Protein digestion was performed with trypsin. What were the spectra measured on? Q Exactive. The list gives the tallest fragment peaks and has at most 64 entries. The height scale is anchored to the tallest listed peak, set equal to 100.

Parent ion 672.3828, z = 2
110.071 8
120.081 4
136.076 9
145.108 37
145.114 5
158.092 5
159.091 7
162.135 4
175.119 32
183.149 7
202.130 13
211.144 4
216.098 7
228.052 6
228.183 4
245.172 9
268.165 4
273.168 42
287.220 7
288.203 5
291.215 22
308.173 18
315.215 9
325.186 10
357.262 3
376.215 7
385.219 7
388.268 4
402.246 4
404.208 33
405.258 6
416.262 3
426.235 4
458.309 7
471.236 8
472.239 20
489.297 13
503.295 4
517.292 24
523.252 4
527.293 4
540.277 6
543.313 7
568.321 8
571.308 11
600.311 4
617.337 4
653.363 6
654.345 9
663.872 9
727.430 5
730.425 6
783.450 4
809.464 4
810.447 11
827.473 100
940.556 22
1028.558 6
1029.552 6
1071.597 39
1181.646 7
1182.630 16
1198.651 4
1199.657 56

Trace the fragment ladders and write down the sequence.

With m/z 672.3828 and charge 2+, the precursor has a neutral mass of 1342.751 Da.

The y series goes from the C-terminus, and its starting value is water plus a proton (19.018):
y1 175.119: +156.101 = R
y2 288.203: +113.084 = L/I
y3 402.246: +114.043 = N
y4 503.295: +101.049 = T
y5 617.337: +114.042 = N
y6 730.425: +113.088 = L/I
y7 827.473: +97.048 = P
y8 940.556: +113.083 = L/I
y9 1071.597: +131.041 = M
What remains between the final y ion and the whole peptide (MH+)? 272.16 = Q with the terminal +144.10

b ions: N-terminus first, starting mass one proton (1.007):
b1 273.168: +272.161 = Q with the terminal +144.10
b2 404.208: +131.040 = M
b3 517.292: +113.084 = L/I
b5 727.430: +210.138 = a mass that would fit L/I + P

The peptide matched here is [+144.1021]-QMLPLNTNIR; its mass is calculated as 1342.751 Da. These steps cannot tell L from I.

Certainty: very strong
Annotated peaks: {"y7+": 827.473, "b1+": 273.168, "y9+": 1071.597, "whole tag": 145.108, "b2+": 404.208, "y1+": 175.119, "b3+": 517.292, "y8+": 940.556, "a3+": 489.297, "y7-NH3+": 810.447, "internal-PLN": 325.186, "a1+": 245.172, "prec-NH3++": 663.872, "y3-NH3+": 385.219, "internal-LP-CO": 183.149, "a2+": 376.215, "internal-NT": 216.098, "internal-PLNTN": 540.277, "y6+": 730.425, "internal-PLNTNI": 653.363, "y2+": 288.203, "y1-NH3+": 158.092, "b5+": 727.430, "internal-LP": 211.144, "y3+": 402.246, "y4+": 503.295, "y5-NH3+": 600.311, "internal-PLNT": 426.235, "y7-H2O+": 809.464, "y5+": 617.337, "y9-H2O++": 527.293}